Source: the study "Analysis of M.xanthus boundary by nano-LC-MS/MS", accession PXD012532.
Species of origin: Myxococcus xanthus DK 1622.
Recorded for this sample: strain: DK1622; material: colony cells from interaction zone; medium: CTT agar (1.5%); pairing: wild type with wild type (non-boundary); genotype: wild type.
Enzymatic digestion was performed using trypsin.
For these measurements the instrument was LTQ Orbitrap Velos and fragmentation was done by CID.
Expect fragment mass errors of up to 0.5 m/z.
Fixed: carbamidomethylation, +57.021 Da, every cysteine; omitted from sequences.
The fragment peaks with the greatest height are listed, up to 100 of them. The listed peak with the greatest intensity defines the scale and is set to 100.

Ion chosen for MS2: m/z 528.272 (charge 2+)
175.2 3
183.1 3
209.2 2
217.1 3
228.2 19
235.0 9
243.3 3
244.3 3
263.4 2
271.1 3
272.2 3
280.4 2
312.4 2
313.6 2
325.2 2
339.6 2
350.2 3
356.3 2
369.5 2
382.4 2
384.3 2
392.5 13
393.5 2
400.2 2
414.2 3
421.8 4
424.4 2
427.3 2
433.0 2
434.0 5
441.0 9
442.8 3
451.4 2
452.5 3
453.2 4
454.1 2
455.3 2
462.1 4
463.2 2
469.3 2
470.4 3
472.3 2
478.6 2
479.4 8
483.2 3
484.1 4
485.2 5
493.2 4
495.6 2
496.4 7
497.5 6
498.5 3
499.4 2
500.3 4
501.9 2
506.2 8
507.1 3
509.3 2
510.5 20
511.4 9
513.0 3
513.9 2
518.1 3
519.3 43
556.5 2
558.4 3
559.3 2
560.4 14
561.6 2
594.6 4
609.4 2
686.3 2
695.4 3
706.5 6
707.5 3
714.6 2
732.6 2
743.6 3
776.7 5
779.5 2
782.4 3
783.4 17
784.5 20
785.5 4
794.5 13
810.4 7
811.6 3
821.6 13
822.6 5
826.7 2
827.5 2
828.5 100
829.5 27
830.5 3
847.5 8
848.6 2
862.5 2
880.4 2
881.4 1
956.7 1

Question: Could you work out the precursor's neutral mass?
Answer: Result 1054.529 Da; calc: (m/z − 1.00728) × 2.

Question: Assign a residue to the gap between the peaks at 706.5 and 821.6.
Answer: The gap is 115.1, which matches aspartate (D), residue mass 115.0.

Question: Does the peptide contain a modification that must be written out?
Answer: No.

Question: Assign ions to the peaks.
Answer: {"235.0": "y2 +TD", "350.2": "y3 +D", "560.4": "y5 +PL", "828.5": "y8 +PGN", "228.2": "b2 +VK", "496.4": "b5 +PGN", "706.5": "b7 +PL", "821.6": "b8 +D", "810.4": "y8-18", "519.3": "parent-18^2", "707.5": "b7 13C", "811.6": "y8-18 13C", "822.6": "b8 13C", "829.5": "y8 13C"}

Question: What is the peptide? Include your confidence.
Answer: VKPGNPLDTD (99%)

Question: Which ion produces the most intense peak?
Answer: Peak m/z 828.5 -> y8: the last 8 residues (PGNPLDTD), charge 1+.

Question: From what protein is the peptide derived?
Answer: Aldehyde dehydrogenase family protein (MXAN_5040, Q1D2C8), residues 328 to 337.

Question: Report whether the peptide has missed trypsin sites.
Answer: The peptide contains none.